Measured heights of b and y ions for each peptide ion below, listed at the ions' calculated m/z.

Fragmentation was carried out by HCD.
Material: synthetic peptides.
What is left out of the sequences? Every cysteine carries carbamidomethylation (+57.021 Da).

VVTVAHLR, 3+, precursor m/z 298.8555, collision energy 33
(175.119 49.0%) y1,
(199.144 3.0%) b2,
(213.135 18.0%) y3 2+,
(248.653 14.0%) y4 2+,
(288.203 21.0%) y2,
(298.187 9.0%) y5 2+,
(425.262 30.0%) y3,
(496.299 100.0%) y4,
(595.367 29.0%) y5,
(696.415 21.0%) y6

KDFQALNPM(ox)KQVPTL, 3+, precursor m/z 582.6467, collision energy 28
(132.102 35.0%) y1,
(233.150 23.0%) y2,
(244.129 5.0%) b2,
(260.132 3.0%) b4 2+,
(295.650 4.0%) b5 2+,
(330.202 83.0%) y3,
(352.192 4.0%) b6 2+,
(391.198 3.0%) b3,
(409.214 7.0%) b7 2+,
(429.271 4.0%) y4,
(457.740 2.0%) b8 2+,
(465.260 100.0%) y8 2+,
(519.256 8.0%) b4,
(522.281 6.0%) y9 2+,
(531.258 4.0%) b9 2+,
(590.293 44.0%) b5,
(595.305 5.0%) b10 2+,
(659.335 31.0%) b11 2+,
(685.424 7.0%) y6,
(703.377 33.0%) b6,
(708.869 79.0%) b12 2+,
(757.395 7.0%) b13 2+,
(807.919 21.0%) b14 2+,
(817.420 46.0%) b7,
(832.460 3.0%) y7,
(929.512 22.0%) y8,
(1043.555 2.0%) y9,
(1061.508 3.0%) b9,
(1189.603 3.0%) b10

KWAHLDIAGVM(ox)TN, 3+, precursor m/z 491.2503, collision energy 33
(133.061 100.0%) y1,
(234.108 56.0%) y2,
(262.142 6.0%) b4 2+,
(315.182 1.0%) b2,
(318.684 3.0%) b5 2+,
(376.198 37.0%) b6 2+,
(381.144 3.0%) y3,
(386.219 3.0%) b3,
(432.740 12.0%) b7 2+,
(468.259 14.0%) b8 2+,
(496.769 80.0%) b9 2+,
(523.278 21.0%) b4,
(546.303 43.0%) b10 2+,
(619.821 4.0%) b11 2+,
(636.362 5.0%) b5,
(751.389 12.0%) b6,
(864.473 6.0%) b7,
(935.510 5.0%) b8,
(992.531 28.0%) b9,
(1091.600 8.0%) b10

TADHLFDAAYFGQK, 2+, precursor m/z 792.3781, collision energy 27
(147.113 14.0%) y1,
(173.092 5.0%) b2,
(275.171 7.0%) y2,
(288.119 3.0%) b3,
(332.193 36.0%) y3,
(425.178 58.0%) b4,
(471.719 1.0%) b9 2+,
(479.261 34.0%) y4,
(538.262 74.0%) b5,
(553.251 4.0%) b10 2+,
(626.785 1.0%) b11 2+,
(642.325 22.0%) y5,
(648.822 70.0%) y11 2+,
(655.296 2.0%) b12 2+,
(685.330 22.0%) b6,
(706.336 43.0%) y12 2+,
(713.362 15.0%) y6,
(741.854 9.0%) y13 2+,
(784.399 39.0%) y7,
(800.357 26.0%) b7,
(871.394 14.0%) b8,
(899.426 36.0%) y8,
(942.432 29.0%) b9,
(1046.494 100.0%) y9,
(1105.495 22.0%) b10,
(1159.578 46.0%) y10,
(1252.563 10.0%) b11,
(1296.637 4.0%) y11,
(1309.585 7.0%) b12,
(1411.664 3.0%) y12,
(1437.643 6.0%) b13

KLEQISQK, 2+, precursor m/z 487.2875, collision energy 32
(147.113 100.0%) y1,
(242.186 30.0%) b2,
(275.171 23.3%) y2,
(362.203 43.3%) y3,
(475.287 6.7%) y4,
(603.346 10.0%) y5,
(612.372 10.0%) b5,
(732.389 70.0%) y6,
(827.462 10.0%) b7,
(845.473 73.3%) y7

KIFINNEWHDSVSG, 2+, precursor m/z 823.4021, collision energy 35
(163.071 35.0%) y2,
(242.186 55.0%) b2,
(262.140 5.0%) y3,
(389.255 45.0%) b3,
(502.339 20.0%) b4,
(591.806 20.0%) b9 2+,
(601.258 100.0%) y6,
(616.382 5.0%) b5,
(649.320 95.0%) b10 2+,
(692.836 70.0%) b11 2+,
(742.370 10.0%) b12 2+,
(759.355 10.0%) y13 2+,
(787.337 35.0%) y7,
(859.467 20.0%) b7,
(1030.422 10.0%) y9,
(1045.547 20.0%) b8,
(1144.465 30.0%) y10,
(1182.605 5.0%) b9,
(1257.549 15.0%) y11,
(1404.618 20.0%) y12

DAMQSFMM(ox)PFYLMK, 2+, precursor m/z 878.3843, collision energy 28
(147.113 37.0%) y1,
(187.071 15.0%) b2,
(278.153 26.0%) y2,
(318.112 32.0%) b3,
(391.237 24.0%) y3,
(446.170 12.0%) b4,
(533.202 23.0%) b5,
(554.301 32.0%) y4,
(719.832 17.0%) y11 2+,
(798.422 100.0%) y6,
(945.457 32.0%) y7,
(1076.498 53.0%) y8,
(1223.566 42.0%) y9,
(1310.598 47.0%) y10

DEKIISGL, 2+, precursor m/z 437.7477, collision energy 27
(132.102 100.0%) y1,
(189.123 93.0%) y2,
(245.077 24.0%) b2,
(276.155 40.0%) y3,
(373.172 19.0%) b3,
(389.239 8.0%) y4,
(486.256 65.0%) b4,
(502.324 3.0%) y5,
(599.340 35.0%) b5,
(630.419 55.0%) y6,
(686.372 16.0%) b6,
(743.393 26.0%) b7,
(759.461 3.0%) y7

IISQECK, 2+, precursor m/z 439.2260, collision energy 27
(147.113 10.0%) y1,
(227.175 16.0%) b2,
(307.143 14.0%) y2,
(382.684 1.0%) y6 2+,
(436.186 7.0%) y3,
(564.245 3.0%) y4,
(651.277 100.0%) y5,
(764.361 19.0%) y6